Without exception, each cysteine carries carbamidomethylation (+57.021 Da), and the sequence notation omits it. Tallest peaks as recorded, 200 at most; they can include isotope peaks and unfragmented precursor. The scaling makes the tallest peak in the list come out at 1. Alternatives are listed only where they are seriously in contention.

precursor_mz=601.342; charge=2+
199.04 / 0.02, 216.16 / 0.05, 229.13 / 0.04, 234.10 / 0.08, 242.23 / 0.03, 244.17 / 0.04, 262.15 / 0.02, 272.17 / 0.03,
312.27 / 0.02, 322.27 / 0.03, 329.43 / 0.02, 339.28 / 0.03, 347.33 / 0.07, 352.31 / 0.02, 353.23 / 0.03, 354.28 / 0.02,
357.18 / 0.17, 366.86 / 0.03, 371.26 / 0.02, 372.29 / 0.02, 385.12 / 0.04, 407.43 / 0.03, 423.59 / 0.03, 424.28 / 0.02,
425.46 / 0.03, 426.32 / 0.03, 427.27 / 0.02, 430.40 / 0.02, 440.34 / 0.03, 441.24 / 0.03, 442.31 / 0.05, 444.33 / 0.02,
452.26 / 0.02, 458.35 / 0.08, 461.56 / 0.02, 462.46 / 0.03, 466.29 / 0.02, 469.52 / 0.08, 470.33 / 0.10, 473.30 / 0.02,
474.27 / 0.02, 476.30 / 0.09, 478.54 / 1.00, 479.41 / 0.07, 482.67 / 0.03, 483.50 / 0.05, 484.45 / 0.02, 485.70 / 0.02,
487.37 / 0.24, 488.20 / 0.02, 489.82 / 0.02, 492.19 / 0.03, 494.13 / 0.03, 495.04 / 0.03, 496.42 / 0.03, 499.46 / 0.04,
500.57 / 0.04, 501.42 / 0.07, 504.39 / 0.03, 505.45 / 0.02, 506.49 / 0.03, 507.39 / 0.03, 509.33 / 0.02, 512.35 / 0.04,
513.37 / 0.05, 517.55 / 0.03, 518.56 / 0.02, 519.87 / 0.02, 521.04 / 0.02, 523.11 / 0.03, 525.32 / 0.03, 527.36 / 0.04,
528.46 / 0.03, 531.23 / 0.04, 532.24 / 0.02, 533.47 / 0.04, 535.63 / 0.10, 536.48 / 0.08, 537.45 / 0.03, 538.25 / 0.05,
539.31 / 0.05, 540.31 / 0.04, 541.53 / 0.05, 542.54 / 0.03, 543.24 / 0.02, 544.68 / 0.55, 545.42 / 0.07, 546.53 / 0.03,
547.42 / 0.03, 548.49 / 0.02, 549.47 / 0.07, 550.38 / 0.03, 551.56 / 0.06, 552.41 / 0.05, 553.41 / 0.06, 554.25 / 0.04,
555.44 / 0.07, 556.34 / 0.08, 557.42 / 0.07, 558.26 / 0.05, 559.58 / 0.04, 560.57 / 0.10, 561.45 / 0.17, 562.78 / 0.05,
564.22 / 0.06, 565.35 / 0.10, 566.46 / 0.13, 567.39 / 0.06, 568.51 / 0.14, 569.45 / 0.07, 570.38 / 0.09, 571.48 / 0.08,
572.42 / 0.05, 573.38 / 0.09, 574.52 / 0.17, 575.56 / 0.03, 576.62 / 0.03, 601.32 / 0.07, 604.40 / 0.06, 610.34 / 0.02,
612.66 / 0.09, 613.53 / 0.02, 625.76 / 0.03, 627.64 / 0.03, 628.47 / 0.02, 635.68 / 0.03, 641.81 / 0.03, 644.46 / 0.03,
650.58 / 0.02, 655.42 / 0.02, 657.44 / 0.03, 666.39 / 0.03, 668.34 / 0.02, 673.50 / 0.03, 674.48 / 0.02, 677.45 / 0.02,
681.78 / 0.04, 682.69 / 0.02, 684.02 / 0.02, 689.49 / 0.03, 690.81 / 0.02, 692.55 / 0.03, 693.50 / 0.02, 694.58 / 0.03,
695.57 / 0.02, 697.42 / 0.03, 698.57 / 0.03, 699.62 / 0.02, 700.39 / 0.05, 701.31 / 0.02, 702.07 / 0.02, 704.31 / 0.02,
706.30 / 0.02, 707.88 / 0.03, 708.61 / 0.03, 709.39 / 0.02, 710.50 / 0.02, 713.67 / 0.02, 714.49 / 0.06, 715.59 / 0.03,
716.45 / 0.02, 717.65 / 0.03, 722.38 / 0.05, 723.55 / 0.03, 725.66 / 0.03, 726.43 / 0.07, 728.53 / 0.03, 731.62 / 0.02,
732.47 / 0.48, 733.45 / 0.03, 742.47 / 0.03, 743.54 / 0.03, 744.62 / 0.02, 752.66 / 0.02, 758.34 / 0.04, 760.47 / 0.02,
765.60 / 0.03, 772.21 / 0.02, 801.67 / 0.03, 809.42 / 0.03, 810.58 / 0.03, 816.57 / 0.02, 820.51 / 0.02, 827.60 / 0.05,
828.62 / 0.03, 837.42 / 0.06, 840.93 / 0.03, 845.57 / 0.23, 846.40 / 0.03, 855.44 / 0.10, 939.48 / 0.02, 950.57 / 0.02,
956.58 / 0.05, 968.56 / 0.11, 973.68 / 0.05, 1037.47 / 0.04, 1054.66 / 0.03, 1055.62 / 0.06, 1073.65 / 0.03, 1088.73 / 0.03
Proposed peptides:
- IDQLKQELSK (near certain)
Modifications: none | Molecular formula: C52H92N14O18 | Monoisotopic mass: 1200.6714 Da | Cleavages seen: 9 of 9 | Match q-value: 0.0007
Fragment assignments:
478.54	y8-18(2+)
544.68	y9(2+)
732.47	y6
487.37	y8(2+)
845.57	y7
357.18	b3
968.56	b8
855.44	b7
470.33	b4
570.38	a5
476.30	y4
458.35	y4-18
726.43	b6
347.33	y3
604.40	y5
1055.62	b9
837.42	b7-18
442.31	a4
229.13	b2
846.40	y7 iso1
733.45	y6 iso1
452.26	b4-18
950.57	b8-18

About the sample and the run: Species listed for the study: Mus musculus and Rattus norvegicus. The sample: material: brain membrane fraction; treatment: affinity purification with anti-TAFA1; method: Orbitrap Elite, CID top10. The digestion used trypsin. Fragmentation: CID. The fragment scans are low resolution (about ±0.5 m/z).